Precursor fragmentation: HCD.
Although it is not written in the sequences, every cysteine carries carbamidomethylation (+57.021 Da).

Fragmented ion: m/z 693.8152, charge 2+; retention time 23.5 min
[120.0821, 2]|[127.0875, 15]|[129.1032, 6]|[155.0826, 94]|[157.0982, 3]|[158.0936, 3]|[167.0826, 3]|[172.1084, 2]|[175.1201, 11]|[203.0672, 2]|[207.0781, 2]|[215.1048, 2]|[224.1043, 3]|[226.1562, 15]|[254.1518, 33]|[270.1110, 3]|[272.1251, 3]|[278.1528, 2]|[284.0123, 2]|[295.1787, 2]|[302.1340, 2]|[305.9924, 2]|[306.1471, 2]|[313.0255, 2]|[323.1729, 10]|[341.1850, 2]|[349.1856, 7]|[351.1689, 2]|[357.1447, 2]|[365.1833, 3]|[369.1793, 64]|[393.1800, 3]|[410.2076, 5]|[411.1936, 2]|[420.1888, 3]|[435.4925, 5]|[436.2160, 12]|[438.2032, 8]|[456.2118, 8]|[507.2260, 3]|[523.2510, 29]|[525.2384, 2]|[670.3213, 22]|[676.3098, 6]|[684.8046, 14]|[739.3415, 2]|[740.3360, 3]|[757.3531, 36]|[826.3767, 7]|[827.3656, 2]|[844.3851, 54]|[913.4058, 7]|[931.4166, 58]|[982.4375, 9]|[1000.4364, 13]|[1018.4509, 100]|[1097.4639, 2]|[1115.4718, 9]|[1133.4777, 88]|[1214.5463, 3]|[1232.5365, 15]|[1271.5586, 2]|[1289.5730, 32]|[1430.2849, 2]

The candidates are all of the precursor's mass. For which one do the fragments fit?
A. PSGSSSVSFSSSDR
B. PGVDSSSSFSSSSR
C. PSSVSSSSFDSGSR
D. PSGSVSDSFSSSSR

B.

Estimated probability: 99%
Annotation: imm. F = 120.0821, a2 = 127.0875, int. GV-CO = 129.1032, b2 = 155.0826, int. GV = 157.0982, y1-NH3 = 158.0936, y1 = 175.1201, int. DS = 203.0672, int. VD = 215.1048, a3 = 226.1562, b3 = 254.1518, int. GVD = 272.1251, int. VDS = 302.1340, a4 = 341.1850, y3 = 349.1856, b4-H2O = 351.1689, b4 = 369.1793, y4 = 436.2160, b5-H2O = 438.2032, b5 = 456.2118, y5 = 523.2510, b6-H2O = 525.2384, y6 = 670.3213, p-H2O²⁺ = 684.8046, y7-H2O = 739.3415, y7 = 757.3531, y8-H2O = 826.3767, y8-NH3 = 827.3656, y8 = 844.3851, y9-H2O = 913.4058, y9 = 931.4166, y10-H2O = 1000.4364, y10 = 1018.4509, y11-H2O = 1115.4718, y11 = 1133.4777, y12-H2O = 1214.5463, y12 = 1232.5365, y13-H2O = 1271.5586, y13 = 1289.5730